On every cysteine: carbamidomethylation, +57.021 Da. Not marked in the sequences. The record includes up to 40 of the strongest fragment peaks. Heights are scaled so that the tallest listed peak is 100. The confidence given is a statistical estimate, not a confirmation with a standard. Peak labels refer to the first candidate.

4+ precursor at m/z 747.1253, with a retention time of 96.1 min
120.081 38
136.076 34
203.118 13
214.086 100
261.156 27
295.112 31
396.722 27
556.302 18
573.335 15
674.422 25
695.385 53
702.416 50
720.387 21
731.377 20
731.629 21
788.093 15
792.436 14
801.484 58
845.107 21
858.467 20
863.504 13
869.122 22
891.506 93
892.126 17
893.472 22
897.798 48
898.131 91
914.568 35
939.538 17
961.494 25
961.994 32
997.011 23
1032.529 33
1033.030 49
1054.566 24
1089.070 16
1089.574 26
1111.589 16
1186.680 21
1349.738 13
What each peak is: y26+++ M+1 = 898.131; y19++ M+1 = 1033.030; y26+++ = 897.798; Imm-F = 120.081; y19++ = 1032.529; y17++ M+1 = 961.994; b2+ = 295.112; y20++ M+1 = 1089.574; y6+ = 674.422; y17++ = 961.494; y18++ = 997.011; y24+++ = 845.107; y8+ = 939.538; y20++ = 1089.070
ID: FM(+15.99)SAGDLAIAAHDALTTSEQHQATTILR (90%)
Modified residues: oxidation on M2 | Calculated monoisotopic mass: 2984.4662 Da | Backbone bonds with an ion: 8 of 27 | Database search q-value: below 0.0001 | Protein match: Serine/threonine-protein kinase PknD (pknD, P9WI79) | Observed mass: 2984.472 Da
Further peaks fit a co-eluting peptide: RPLVNDPVYGSQLVTQLVNK [z=3] - y2+ = 261.156; b6+ = 695.385; y6+ = 702.416; b7+ = 792.436; y7+ = 801.484; b8+ = 891.506; y8+ = 914.568; b9+ = 1054.566; b10+ = 1111.589; y11+ = 1186.680; y12+ = 1349.738

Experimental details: The sample is from Mycobacterium tuberculosis H37Rv. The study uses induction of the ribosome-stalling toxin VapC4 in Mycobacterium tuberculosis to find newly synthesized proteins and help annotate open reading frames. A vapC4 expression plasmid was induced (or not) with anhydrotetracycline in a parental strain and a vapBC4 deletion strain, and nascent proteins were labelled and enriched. Proteins were cut into peptides with trypsin. MS used: Orbitrap Eclipse.